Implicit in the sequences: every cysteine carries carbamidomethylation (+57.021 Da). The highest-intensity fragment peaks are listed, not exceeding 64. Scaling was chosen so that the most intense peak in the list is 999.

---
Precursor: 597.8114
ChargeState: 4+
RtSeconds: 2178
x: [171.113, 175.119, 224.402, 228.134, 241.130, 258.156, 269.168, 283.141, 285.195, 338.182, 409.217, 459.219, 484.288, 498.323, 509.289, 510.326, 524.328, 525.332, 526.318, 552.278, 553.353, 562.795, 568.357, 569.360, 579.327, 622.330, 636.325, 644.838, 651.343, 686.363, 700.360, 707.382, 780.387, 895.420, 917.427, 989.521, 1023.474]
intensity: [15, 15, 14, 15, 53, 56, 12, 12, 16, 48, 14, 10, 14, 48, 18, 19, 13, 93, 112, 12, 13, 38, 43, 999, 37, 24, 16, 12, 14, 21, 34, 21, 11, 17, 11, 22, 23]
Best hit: LRGEERPTGQFQPGQQGLFSR
Confidence in the match: 90%
Competing matches: -
Chemical formula: C103H162N34O32
Precursor error: +3.0 ppm
Bonds covered: 7 of 20
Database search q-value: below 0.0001
From protein: Chaperone protein DnaJ (dnaJ, A0ABY6I510)
Precursor neutral mass: 2387.216 Da
Fragment annotation:
y1+ 175.119
y3+ 409.217
y5+ 579.327
y6+ 707.382
y9+ 989.521
b10++ 562.795
b11++ 636.325
b12++ 700.360

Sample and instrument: Species sampled: Streptomyces peucetius subsp. caesius. Cleavage enzyme: trypsin. Fragment spectra were generated by HCD and measured on Q Exactive HF.